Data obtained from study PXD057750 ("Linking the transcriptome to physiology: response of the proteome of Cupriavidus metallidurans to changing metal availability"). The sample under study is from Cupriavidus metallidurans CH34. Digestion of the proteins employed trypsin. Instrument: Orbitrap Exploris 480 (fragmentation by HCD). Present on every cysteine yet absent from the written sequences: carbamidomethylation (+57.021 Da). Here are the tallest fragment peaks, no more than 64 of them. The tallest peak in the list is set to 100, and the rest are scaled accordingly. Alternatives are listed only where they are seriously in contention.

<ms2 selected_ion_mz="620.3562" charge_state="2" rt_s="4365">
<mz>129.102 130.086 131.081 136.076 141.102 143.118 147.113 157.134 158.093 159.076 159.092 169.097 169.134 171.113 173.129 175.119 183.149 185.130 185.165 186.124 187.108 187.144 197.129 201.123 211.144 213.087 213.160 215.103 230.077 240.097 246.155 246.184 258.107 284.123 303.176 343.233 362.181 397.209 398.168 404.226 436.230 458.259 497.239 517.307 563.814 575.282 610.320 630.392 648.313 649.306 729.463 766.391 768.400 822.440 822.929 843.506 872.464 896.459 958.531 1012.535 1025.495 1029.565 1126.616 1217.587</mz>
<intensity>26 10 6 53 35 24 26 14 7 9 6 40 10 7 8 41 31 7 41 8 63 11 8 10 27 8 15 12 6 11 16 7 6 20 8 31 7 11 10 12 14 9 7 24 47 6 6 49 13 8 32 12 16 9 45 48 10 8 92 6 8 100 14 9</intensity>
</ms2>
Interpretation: LPAN(deam)NVLLTGAR [99%]
Modified residues: deamidation on N4
Chemical formula: C54H94N16O17
Precursor mass error: -0.4 ppm
Explained intensity: 58%
Backbone bonds with an ion: 11 of 11
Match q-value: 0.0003
From protein: AAA+ ATPase domain-containing protein (Rmet_3116, Q1LIN8)
Protein positions: 84-95
Organism: Cupriavidus metallidurans
Neutral mass: 1238.698 Da
Order not shown by the fragments: none
Identified fragments: 175.119 is y1; 246.155 is y2; 303.176 is y3; 404.226 is y4; 517.307 is y5; 630.392 is y6; 729.463 is y7; 843.506 is y8; 958.531 is y9; 1029.565 is y10; 1126.616 is y11; 563.814 is y11++; 211.144 is b2; 397.209 is b4; 610.320 is b6; 158.093 is y1-NH3; 1012.535 is y10-NH3; 183.149 is a2; 131.081 is TG-CO internal; 141.102 is PA-CO internal; 159.076 is TG internal; 169.097 is PA internal; 185.165 is VL-CO internal; 213.160 is VL internal; 230.077 is N(deam)N internal; 284.123 is PAN(deam) internal; 398.168 is PAN(deam)N internal